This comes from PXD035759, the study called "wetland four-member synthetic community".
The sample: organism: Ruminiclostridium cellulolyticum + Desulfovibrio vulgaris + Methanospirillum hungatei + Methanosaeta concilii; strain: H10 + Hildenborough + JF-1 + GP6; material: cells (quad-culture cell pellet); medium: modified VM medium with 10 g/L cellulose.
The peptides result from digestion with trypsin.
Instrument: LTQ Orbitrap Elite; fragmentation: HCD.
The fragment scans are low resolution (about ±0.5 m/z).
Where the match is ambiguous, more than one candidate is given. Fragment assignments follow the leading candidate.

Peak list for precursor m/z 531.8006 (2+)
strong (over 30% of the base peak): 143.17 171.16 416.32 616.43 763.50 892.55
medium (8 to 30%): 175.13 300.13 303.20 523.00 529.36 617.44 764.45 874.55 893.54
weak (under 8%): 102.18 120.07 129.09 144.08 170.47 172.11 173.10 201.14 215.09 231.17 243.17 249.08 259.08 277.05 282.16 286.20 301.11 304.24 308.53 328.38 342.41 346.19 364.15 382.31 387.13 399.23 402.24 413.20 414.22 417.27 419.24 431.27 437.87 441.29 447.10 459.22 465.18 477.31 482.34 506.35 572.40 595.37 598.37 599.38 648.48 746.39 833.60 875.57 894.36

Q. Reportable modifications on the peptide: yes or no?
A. Nope.

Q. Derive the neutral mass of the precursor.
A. 1061.587 Da, found by subtracting 1.00728 from the m/z and multiplying the difference by 2.

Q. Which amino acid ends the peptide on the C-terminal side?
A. Arginine [R].

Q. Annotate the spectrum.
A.
y1: 175.13
y2: 303.20
y3: 416.32
y4: 529.36
y5: 616.43
y6: 763.50
y6++: 382.31
y7: 892.55
b2: 171.16
b3: 300.13
y2-NH3: 286.20
y3-NH3: 399.23
y7-H2O: 874.55
a2: 143.17
precursor-H2O++: 523.00
immonium F: 120.07
y3 isotope: 417.27
y5 isotope: 617.44
y6 isotope: 764.45
y7 isotope: 893.54

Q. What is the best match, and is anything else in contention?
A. GIEFSLLQR
Reliability: very strong